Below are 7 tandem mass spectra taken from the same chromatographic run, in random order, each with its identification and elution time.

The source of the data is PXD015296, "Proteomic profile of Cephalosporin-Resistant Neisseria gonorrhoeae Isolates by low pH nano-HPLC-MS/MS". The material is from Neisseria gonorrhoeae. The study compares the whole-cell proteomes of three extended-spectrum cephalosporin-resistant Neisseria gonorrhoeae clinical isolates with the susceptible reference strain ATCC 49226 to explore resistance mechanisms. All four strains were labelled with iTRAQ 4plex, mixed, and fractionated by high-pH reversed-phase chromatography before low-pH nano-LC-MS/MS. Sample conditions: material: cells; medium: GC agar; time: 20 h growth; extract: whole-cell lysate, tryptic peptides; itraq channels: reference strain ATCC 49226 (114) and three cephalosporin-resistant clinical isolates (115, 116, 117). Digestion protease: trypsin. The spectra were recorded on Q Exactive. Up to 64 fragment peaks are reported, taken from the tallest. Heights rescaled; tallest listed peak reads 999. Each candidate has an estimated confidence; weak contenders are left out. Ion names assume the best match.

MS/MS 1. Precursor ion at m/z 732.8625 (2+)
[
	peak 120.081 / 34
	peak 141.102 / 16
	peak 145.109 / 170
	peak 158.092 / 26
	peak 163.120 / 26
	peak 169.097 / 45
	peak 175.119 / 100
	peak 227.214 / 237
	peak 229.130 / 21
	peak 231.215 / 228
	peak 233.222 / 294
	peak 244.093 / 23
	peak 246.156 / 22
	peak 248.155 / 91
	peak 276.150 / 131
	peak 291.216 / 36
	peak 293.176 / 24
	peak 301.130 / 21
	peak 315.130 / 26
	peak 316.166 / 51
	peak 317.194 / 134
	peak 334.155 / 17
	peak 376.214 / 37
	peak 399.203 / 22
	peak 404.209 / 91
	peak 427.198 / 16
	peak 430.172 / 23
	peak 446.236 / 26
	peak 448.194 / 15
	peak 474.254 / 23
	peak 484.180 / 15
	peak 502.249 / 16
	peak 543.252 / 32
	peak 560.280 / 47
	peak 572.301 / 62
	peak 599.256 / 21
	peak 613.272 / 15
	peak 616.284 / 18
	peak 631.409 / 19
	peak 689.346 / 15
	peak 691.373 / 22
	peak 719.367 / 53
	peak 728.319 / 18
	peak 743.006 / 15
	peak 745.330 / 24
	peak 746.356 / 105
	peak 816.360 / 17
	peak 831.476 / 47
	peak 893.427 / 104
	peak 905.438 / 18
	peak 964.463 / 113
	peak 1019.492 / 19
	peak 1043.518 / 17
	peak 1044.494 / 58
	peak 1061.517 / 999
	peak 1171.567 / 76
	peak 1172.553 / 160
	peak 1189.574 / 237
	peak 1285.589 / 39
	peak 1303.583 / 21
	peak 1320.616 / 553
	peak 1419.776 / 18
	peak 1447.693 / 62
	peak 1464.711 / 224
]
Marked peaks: imm F = 120.081; internal PA-28 = 141.102; whole tag = 145.109; y(1)-17 = 158.092; internal PA = 169.097; y(1) = 175.119; y(2)-17 = 229.130; internal NE = 244.093; y(2) = 246.156; a(1) = 248.155; b(1) = 276.150; internal WN = 301.130; internal NEA = 315.130; internal PAF = 316.166; y(3) = 317.194; internal FW = 334.155; a(2) = 376.214; b(2) = 404.209; internal WNE = 430.172; y(4) = 446.236; internal PAFW = 502.249; y(5)-17 = 543.252; y(5) = 560.280; b(4) = 572.301; internal PAFWN = 616.284; a(5) = 691.373; b(5) = 719.367; internal PAFWNE = 745.330; y(6) = 746.356; y(7) = 893.427; b(6) = 905.438; y(8) = 964.463; b(7) = 1019.492; y(9)-17 = 1044.494; y(9) = 1061.517; y(10)-18 = 1171.567; y(10)-17 = 1172.553; y(10) = 1189.574; p = 1464.711
Ranked matches: {"[iTRAQ4plex]-MQPAFWNEAAR": "very high, 99%"}
Retention time: 62.2 min

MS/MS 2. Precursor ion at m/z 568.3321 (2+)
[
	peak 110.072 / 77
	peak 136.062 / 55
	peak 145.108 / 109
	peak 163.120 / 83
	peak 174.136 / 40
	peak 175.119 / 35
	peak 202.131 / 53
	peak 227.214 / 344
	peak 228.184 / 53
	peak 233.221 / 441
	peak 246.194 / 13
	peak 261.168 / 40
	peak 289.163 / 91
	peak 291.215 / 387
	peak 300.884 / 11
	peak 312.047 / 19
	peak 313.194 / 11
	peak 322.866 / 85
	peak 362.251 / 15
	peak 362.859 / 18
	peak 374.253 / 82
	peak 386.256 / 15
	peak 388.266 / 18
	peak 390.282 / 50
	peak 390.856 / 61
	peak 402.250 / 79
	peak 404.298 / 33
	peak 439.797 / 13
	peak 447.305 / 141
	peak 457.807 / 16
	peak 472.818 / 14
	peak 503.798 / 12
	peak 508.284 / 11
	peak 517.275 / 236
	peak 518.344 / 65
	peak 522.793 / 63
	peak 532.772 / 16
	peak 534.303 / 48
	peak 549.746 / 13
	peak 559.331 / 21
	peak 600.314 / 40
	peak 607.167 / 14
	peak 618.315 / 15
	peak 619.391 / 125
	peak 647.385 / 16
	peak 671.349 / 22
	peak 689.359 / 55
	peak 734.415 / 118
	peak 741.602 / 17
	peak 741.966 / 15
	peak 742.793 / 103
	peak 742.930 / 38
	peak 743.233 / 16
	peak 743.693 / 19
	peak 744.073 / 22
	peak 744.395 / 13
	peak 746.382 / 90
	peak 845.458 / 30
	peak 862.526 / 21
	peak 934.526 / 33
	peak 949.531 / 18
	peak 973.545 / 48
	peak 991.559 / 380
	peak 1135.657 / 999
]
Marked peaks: whole tag = 145.108; a(1) = 174.136; b(1) = 202.131; a(2) = 261.168; b(2) = 289.163; y(1) = 291.215; a(3) = 374.253; y(2) = 390.282; b(3) = 402.250; y(3) = 447.305; b(4) = 517.275; y(4) = 518.344; p-18^2 = 559.331; b(5)-18 = 600.314; b(5) = 618.315; y(5) = 619.391; b(6)-18 = 671.349; b(6) = 689.359; y(6) = 734.415; b(7) = 746.382; b(8) = 845.458; y(8) = 934.526; p = 1135.657
Ranked matches: {"[iTRAQ4plex]-GSLDTAGVK[iTRAQ4plex]": "very high, 99%"}
Retention time: 29.1 min

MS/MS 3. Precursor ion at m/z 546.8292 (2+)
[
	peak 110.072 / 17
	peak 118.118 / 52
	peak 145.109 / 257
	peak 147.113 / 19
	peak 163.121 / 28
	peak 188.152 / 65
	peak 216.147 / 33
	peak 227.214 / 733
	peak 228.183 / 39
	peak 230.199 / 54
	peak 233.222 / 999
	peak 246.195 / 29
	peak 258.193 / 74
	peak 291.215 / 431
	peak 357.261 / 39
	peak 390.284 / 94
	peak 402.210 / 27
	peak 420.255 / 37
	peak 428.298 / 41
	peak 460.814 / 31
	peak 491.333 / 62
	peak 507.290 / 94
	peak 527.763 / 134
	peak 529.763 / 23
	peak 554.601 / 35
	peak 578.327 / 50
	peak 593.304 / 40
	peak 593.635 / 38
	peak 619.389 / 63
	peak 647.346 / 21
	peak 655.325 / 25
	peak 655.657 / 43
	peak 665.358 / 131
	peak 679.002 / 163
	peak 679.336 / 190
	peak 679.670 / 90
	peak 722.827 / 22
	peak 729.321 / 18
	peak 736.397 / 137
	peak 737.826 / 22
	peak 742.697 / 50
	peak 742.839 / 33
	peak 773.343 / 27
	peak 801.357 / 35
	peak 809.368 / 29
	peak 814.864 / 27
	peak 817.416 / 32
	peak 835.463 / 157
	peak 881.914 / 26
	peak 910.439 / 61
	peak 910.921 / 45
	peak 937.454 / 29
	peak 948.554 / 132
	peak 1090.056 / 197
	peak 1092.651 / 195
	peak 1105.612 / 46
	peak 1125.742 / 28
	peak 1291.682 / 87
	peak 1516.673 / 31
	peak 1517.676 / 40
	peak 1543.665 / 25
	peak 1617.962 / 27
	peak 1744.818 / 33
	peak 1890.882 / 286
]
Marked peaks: whole tag = 145.109; a(1) = 230.199; b(1) = 258.193; y(1) = 291.215; b(2) = 357.261; y(2) = 420.255; b(3) = 428.298; y(3) = 507.290; y(4) = 578.327; y(5)-18 = 647.346; y(5) = 665.358; y(6) = 736.397; y(7) = 835.463; p = 1092.651
Ranked matches: {"[iTRAQ4plex]-IVASASEK[iTRAQ4plex]": "very high, 99%"}
Retention time: 26.2 min

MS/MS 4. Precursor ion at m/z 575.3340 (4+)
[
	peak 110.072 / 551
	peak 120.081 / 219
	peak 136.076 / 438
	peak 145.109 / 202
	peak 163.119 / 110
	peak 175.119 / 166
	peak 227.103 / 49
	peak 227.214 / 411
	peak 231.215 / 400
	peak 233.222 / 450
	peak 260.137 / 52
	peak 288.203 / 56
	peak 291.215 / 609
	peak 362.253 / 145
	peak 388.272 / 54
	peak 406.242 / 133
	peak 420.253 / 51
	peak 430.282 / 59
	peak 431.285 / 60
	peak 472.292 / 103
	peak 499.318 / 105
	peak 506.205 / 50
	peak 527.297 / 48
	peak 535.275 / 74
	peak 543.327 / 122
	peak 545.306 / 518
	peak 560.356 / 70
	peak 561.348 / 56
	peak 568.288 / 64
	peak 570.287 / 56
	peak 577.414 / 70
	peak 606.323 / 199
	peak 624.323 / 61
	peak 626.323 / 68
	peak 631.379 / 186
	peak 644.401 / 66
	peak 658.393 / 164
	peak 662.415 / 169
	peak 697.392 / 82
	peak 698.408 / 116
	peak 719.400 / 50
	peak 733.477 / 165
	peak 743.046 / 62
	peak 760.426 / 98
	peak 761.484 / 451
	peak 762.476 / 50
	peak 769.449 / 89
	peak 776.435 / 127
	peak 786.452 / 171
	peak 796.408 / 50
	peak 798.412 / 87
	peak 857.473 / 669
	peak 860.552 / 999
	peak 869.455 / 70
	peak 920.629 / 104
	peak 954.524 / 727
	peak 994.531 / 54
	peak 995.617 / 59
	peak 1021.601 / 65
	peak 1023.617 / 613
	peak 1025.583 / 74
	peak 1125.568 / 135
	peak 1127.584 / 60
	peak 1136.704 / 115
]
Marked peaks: imm H = 110.072; imm Y = 136.076; whole tag = 145.109; y(1) = 175.119; internal PE = 227.103; y(5) = 631.379; b(4)-18 = 644.401; b(4) = 662.415; y(6) = 760.426; b(5) = 761.484; y(7) = 857.473; b(6) = 860.552; y(8) = 954.524; a(7) = 995.617; b(7) = 1023.617; y(9) = 1025.583; b(8) = 1136.704
Ranked matches: {"[iTRAQ4plex]-K[iTRAQ4plex]SGTVVYLHAPPETLLER": "very high, 99%"}
Apparently also in the isolation window: [iTRAQ4plex]-AITDIQYGLAEDK[iTRAQ4plex] (3+, m/z 575.65): y(1) = 291.215; y(2) = 406.242; b(3) = 430.282; b(4) = 545.306; y(4) = 606.323; b(5) = 658.393; y(6) = 776.435; b(6) = 786.452
Retention time: 63.7 min

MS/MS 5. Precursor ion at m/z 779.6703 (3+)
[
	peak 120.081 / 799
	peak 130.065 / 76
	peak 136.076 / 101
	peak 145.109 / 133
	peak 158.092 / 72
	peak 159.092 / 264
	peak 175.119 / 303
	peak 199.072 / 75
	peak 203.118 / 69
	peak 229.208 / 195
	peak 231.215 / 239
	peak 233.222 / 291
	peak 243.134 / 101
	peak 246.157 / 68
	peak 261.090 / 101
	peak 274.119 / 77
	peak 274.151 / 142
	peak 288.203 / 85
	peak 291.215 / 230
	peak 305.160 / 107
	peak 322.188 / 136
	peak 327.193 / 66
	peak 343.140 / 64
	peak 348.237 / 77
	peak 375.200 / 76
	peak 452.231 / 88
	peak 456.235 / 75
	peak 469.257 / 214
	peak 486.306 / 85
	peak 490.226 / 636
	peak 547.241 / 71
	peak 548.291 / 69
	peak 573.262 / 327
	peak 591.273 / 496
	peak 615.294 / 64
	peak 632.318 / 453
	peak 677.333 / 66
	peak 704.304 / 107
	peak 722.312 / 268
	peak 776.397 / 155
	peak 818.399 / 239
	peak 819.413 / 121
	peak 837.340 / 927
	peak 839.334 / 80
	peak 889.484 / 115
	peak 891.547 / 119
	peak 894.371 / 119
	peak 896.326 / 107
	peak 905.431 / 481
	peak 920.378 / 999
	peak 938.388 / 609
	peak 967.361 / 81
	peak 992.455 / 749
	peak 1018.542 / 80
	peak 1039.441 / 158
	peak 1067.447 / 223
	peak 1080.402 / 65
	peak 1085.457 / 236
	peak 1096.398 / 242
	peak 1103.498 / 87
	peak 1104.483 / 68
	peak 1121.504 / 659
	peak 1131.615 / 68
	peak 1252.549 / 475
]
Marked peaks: imm F = 120.081; imm Y = 136.076; whole tag = 145.109; y(1)-17 = 158.092; imm W = 159.092; y(1) = 175.119; a(1) = 246.157; internal ME = 261.090; internal SW = 274.119; b(1) = 274.151; y(2)-17 = 305.160; y(2) = 322.188; b(2) = 375.200; y(3)-17 = 452.231; y(3) = 469.257; b(3) = 490.226; b(4)-18 = 573.262; b(4) = 591.273; y(4)-17 = 615.294; y(4) = 632.318; b(5)-18 = 704.304; b(5) = 722.312; y(5) = 818.399; b(6) = 837.340; y(6) = 905.431; b(7)-18 = 920.378; b(7) = 938.388; y(7) = 992.455; b(8)-18 = 1067.447; b(8) = 1085.457; y(8)-18 = 1103.498; y(8)-17 = 1104.483; y(8) = 1121.504; y(9) = 1252.549
Ranked matches: {"[iTRAQ4plex]-ETDTMDTFMESSWYFFR": "very high, 99%"}
Retention time: 115.5 min

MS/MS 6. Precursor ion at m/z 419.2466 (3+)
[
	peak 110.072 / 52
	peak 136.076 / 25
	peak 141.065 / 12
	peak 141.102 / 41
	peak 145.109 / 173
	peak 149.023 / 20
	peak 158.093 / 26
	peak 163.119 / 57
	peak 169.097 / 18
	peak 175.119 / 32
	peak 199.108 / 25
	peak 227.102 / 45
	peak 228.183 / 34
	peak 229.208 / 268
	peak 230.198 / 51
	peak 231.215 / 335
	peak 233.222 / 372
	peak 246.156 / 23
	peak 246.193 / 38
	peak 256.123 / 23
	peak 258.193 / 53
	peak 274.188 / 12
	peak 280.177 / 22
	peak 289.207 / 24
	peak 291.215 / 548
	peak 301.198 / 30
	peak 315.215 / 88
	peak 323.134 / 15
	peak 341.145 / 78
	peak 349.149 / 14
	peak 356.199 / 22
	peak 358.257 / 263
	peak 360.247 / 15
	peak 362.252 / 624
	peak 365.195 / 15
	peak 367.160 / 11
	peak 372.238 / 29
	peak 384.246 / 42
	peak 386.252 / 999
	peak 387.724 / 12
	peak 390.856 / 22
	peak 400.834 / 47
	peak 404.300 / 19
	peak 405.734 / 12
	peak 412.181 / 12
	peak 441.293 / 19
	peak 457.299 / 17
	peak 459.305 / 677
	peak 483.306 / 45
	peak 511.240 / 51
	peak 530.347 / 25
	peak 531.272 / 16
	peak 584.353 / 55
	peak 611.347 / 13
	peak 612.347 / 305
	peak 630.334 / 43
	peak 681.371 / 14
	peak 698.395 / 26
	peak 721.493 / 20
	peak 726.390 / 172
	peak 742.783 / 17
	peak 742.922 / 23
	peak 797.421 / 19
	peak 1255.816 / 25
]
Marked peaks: internal AP-28 = 141.102; whole tag = 145.109; internal AP = 169.097; internal PE-28 = 199.108; internal PE = 227.102; a(1) = 230.198; b(1) = 258.193; y(1)-17 = 274.188; y(1) = 291.215; b(2) = 315.215; internal PEN-18 = 323.134; internal PEN = 341.145; a(3) = 358.257; y(2) = 362.252; b(3) = 386.252; internal APEN = 412.181; y(3)-18 = 441.293; y(3) = 459.305; b(4) = 483.306; y(4) = 530.347; a(5) = 584.353; b(5) = 612.347; a(6) = 698.395; b(6) = 726.390; b(7) = 797.421
Ranked matches: {"[iTRAQ4plex]-IGAPENAPAK[iTRAQ4plex]": "very high, 99%"}
Retention time: 30.4 min

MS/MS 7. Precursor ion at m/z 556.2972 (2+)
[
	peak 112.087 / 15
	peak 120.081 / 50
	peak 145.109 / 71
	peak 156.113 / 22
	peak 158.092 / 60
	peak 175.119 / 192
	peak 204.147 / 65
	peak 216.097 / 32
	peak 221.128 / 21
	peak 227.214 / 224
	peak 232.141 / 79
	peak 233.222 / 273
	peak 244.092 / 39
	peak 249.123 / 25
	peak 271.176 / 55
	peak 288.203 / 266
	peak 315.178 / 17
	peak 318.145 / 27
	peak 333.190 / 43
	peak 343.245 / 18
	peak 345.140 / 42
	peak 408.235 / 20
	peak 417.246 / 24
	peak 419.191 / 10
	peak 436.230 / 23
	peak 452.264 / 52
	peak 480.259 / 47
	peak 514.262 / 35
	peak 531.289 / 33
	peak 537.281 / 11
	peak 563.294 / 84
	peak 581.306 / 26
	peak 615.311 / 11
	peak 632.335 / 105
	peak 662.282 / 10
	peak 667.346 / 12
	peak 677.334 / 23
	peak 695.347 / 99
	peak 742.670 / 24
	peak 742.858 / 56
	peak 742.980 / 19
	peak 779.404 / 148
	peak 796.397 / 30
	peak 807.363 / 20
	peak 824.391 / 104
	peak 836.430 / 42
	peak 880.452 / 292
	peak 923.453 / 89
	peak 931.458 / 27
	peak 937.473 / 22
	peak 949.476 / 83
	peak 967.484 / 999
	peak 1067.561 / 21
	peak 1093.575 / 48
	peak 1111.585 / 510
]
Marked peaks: imm R-17 = 112.087; imm F = 120.081; whole tag = 145.109; y(1)-17 = 158.092; y(1) = 175.119; a(1) = 204.147; internal TN = 216.097; internal TF-28 = 221.128; b(1) = 232.141; internal NE = 244.092; internal TF = 249.123; y(2)-17 = 271.176; y(2) = 288.203; b(2)-18 = 315.178; b(2) = 333.190; internal TNE = 345.140; y(3) = 417.246; a(3) = 452.264; b(3) = 480.259; y(4)-17 = 514.262; y(4) = 531.289; b(4)-18 = 563.294; b(4) = 581.306; y(5)-17 = 615.311; y(5) = 632.335; b(5)-18 = 677.334; b(5) = 695.347; y(6) = 779.404; a(6) = 796.397; b(6)-17 = 807.363; b(6) = 824.391; y(7) = 880.452; b(7) = 937.473; p = 1111.585
Ranked matches: {"[iTRAQ4plex]-STFTNELR": "very high, 99%"}
Retention time: 38.0 min